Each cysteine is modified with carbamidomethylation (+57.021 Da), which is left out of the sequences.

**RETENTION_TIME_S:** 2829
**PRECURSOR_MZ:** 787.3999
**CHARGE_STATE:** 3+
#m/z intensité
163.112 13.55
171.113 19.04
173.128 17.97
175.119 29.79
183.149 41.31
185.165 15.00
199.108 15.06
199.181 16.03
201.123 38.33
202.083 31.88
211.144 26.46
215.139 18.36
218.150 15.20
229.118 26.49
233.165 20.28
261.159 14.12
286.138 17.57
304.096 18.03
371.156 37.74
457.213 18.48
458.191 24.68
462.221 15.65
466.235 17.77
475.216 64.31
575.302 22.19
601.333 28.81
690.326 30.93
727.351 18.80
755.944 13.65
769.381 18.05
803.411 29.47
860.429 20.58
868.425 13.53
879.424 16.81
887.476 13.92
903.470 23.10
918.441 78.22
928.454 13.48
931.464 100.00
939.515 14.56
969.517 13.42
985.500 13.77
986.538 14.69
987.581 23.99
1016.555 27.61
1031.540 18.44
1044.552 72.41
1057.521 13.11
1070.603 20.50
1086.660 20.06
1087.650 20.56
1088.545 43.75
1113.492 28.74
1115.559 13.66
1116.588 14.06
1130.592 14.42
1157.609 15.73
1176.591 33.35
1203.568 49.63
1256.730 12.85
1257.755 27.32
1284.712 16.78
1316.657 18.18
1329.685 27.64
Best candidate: SDIRPFGSAILDGIDLDIEDAK
Certainty: high
Also possible: none
Elemental formula: C103H166N26O37
Monoisotopic mass: 2359.1907 Da
Error: -5.4 ppm
Cleavages seen: 12 of 21
Observed mass: 2359.178 Da
Order taken from the database: S1-S8, E19-D20, A21-K22
Identified fragments: y2 +AK 218.150; y4 +ED 462.221; y5 +I 575.302; y6 +D 690.326; y7 +L 803.411; y8 +D 918.441; y9 +I 1031.540; y10 +G 1088.545; y11 +D 1203.568; y12 +L 1316.657; b8 860.429; b9 +A 931.464; b9++ 466.235; b10 +I 1044.552; b11 +L 1157.609; b13 +DG 1329.685; y2-NH3 201.123; a9 903.470; a10 1016.555; int(LDG) 286.138

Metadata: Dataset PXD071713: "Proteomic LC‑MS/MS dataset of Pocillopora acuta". The sample comes from Pocillopora acuta. Sample conditions: material: whole larvae (pool of 10); time: stage 4 settler. Digest: trypsin. Instrument and fragmentation method: Q Exactive HF, HCD.